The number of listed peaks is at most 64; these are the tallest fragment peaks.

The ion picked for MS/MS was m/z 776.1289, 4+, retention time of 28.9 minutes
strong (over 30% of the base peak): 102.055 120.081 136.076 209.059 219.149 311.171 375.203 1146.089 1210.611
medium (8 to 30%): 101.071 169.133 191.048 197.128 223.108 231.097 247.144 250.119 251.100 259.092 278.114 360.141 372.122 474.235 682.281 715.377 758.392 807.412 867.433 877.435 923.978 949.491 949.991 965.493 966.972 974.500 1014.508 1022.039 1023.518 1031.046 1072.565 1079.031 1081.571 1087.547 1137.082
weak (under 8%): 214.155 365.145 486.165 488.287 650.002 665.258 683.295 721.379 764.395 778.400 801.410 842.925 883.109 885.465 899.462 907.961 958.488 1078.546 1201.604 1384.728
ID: FVQITSGGLKESHPHDITITEEPVNYSC (confident)
Elemental formula: C136H209N35O46S
Calculated mass: 3100.4812 Da
Mass error: +1.7 ppm
Share of listed intensity explained: 84%
Cleavages seen: 14 of 27
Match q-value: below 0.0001
Measured neutral mass: 3100.486 Da
Interpreted peaks: imm. Q (101.071); imm. E (102.055); imm. F (120.081); imm. Y (136.076); PV-CO internal (169.133); y2-H2O (191.048); PV internal (197.128); y2 (209.059); a2 (219.149); YS-CO internal (223.108); TE internal (231.097); b2 (247.144); NY-CO internal (250.119); YS internal (251.100); EE internal (259.092); NY internal (278.114); PVN internal (311.171); TEE internal (360.141); NYS internal (365.145); y3 (372.122); b3 (375.203); PVNY internal (474.235); y4 (486.165); b4 (488.287); b18+++ (650.002); y6-NH3 (665.258); y6 (682.281); b7-H2O (715.377); b20+++ (721.379); b21+++ (764.395); b15-NH3++ (801.410); b22+++ (807.412); b16++ (867.433); b17++ (923.978); b18-H2O++ (965.493); b18++ (974.500); b19-H2O++ (1022.039); b19++ (1031.046); b20-H2O++ (1072.565); b20++ (1081.571); b21-H2O++ (1137.082); b21++ (1146.089); b22-H2O++ (1201.604); b22++ (1210.611); b13 (1384.728)

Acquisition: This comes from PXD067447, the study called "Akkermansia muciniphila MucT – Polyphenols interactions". Taxon: Akkermansia muciniphila ATCC BAA-835. Experimental condition: strain: MucT (ATCC BAA-835); material: cells; medium: basal medium; treatment: vehicle control; time: 12 h. Proteins were digested with trypsin. Mass spectrometer Orbitrap Exploris 480, fragmentation HCD.